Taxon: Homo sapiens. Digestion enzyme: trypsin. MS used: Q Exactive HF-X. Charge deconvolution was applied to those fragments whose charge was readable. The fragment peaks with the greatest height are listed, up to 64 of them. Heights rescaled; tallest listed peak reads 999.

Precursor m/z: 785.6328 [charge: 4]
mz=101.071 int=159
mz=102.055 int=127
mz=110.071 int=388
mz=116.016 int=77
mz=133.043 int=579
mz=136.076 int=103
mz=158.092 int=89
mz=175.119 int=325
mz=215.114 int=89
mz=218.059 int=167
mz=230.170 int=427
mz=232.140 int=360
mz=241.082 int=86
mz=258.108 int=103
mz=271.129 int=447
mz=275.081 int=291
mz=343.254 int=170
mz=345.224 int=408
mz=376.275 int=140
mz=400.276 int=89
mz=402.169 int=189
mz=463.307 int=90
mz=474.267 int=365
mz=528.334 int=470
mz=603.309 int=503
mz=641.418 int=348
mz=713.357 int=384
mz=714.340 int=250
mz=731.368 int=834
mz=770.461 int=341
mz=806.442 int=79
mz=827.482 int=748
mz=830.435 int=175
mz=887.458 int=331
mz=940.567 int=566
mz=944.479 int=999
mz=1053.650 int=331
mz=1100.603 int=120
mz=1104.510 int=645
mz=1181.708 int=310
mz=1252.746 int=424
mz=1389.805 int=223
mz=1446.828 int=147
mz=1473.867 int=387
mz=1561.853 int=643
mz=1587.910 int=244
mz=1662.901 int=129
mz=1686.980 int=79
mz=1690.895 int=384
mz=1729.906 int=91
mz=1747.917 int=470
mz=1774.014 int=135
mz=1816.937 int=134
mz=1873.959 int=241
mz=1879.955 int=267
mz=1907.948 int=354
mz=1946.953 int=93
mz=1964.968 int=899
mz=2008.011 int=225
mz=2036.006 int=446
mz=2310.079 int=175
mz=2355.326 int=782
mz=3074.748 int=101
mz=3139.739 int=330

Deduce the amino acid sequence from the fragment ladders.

With m/z 785.6328 and charge 4+, the precursor has a neutral mass of 3138.502 Da.

y series, reading in from the C-terminus, initial value water plus a proton (19.018):
y1 175.119: +156.101 = R
y2 232.140: +57.021 = G
y3 345.224: +113.084 = L/I
y4 474.267: +129.043 = E
y5 603.309: +129.042 = E
y6 731.368: +128.059 = Q
y7 830.435: +99.067 = V
y8 887.458: +57.023 = G
y9 944.479: +57.021 = G
y10 1104.510: +160.031 = C(+57.02)
Step from the last y ion to MH+: 2035.00 = a gap of unknown composition

b series (read from the N-terminus; start 1.007, a proton):
b1 343.254: +342.247 = L/I with the terminal +229.16
b2 400.276: +57.022 = G
b3 528.334: +128.058 = Q
b4 641.418: +113.084 = L/I
b5 770.461: +129.043 = E
b6 827.482: +57.021 = G
b7 940.567: +113.085 = L/I
b8 1053.650: +113.083 = L/I
b9 1181.708: +128.058 = Q
b10 1252.746: +71.038 = A
b11 1389.805: +137.059 = H
b12 1446.828: +57.023 = G
b13 1561.853: +115.025 = D
b14 1690.895: +129.042 = E
b15 1747.917: +57.022 = G
b16 1907.948: +160.031 = C(+57.02)
b17 1964.968: +57.020 = G
b18 2036.006: +71.038 = A
b ion 2310.079: +274.073 = a gap (could be C(+57.02) + N, in either order)

The matching peptide is [TMT6plex]-LGQLEGLLQAHGDEGC[Carbamidomethyl]GAC[Carbamidomethyl]GGVQEELGR; 3138.503 Da is its calculated mass. The masses do not tell L from I, so that choice is not read from the ladders.

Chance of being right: 99%
Peak identities: 101.071 -> immonium Q, 102.055 -> immonium E, 110.071 -> immonium H, 133.043 -> immonium C(cam), 158.092 -> y1-NH3, 175.119 -> y1, 215.114 -> y2-NH3, 218.059 -> internal-GC[Carbamidomethyl], 230.170 -> intact tag, 232.140 -> y2, 258.108 -> internal-QE, 275.081 -> internal-GC[Carbamidomethyl]G, 343.254 -> b1, 345.224 -> y3, 400.276 -> b2, 474.267 -> y4, 528.334 -> b3, 603.309 -> y5, 641.418 -> b4, 713.357 -> y6-H2O, 714.340 -> y6-NH3, 731.368 -> y6, 770.461 -> b5, 827.482 -> b6, 830.435 -> y7, 887.458 -> y8, 940.567 -> b7, 944.479 -> y9, 1053.650 -> b8, 1104.510 -> y10, 1181.708 -> b9, 1252.746 -> b10, 1389.805 -> b11, 1446.828 -> b12, 1561.853 -> b13, 1662.901 -> a14, 1690.895 -> b14, 1729.906 -> b15-H2O, 1747.917 -> b15, 1879.955 -> a16, 1907.948 -> b16, 1946.953 -> b17-H2O, 1964.968 -> b17, 2008.011 -> a18, 2036.006 -> b18, 2310.079 -> b21